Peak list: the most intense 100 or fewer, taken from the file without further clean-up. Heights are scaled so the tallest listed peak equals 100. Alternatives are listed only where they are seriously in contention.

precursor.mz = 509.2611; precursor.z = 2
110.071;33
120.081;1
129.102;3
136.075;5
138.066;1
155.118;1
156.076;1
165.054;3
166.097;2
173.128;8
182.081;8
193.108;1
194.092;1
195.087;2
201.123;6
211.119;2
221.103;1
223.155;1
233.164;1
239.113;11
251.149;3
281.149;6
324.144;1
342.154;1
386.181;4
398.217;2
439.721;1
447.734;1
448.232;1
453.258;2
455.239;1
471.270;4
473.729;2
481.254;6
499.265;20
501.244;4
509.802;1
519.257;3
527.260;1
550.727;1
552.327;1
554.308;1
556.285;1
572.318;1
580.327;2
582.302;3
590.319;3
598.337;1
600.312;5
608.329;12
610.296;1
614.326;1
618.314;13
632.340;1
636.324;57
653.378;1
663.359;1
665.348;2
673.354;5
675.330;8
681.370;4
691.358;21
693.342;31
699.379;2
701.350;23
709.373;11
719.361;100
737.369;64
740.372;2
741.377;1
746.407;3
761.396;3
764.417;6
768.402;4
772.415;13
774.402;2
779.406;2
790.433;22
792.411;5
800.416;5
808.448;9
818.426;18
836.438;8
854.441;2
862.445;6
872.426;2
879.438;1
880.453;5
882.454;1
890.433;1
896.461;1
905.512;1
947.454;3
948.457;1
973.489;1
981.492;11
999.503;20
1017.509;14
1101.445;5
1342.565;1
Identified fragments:
ion	m/z
immonium H	110.07
immonium F	120.08
immonium Y	136.08
internal TV-CO	173.13
y1	182.08
internal TV	201.12
a2	211.12
b2-H2O	221.10
internal LH-CO	223.16
b2	239.11
internal LH	251.15
y2	281.15
b3	386.18
internal FLH	398.22
a4	471.27
b4-H2O	481.25
b4	499.27
y4-H2O	501.24
y4	519.26
a5	608.33
y5-H2O	614.33
b5-H2O	618.31
y5	632.34
b5	636.32
a6	709.37
b6-H2O	719.36
b6	737.37
y6-H2O	761.40
y6	779.41
a7	808.45
b7-H2O	818.43
b7	836.44
y7-H2O	862.45
y7	880.45
precursor	1017.51
Interpretation: HTFLHTVY (0.99)
Monoisotopic mass: 1016.5080 Da
Error: -0.3 ppm
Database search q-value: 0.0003
Protein: HLA class II histocompatibility antigen, DM alpha chain (HLA-DMA, P28067)
Observed mass: 1016.508 Da
Residues whose order the peaks leave open: none

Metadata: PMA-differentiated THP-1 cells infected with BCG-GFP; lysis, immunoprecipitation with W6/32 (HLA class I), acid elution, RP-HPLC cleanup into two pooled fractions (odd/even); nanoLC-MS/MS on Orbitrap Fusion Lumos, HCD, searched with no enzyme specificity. The sample: organism: Homo sapiens infected with Mycobacterium bovis BCG; strain: THP-1; material: macrophage-like cells (PMA-differentiated); treatment: infection with BCG-GFP; extract: HLA class I-bound peptides (W6/32 immunoprecipitation); fraction: pooled odd HPLC fractions. The experiment did not involve protease digestion of the sample. Instrument | Orbitrap Fusion Lumos.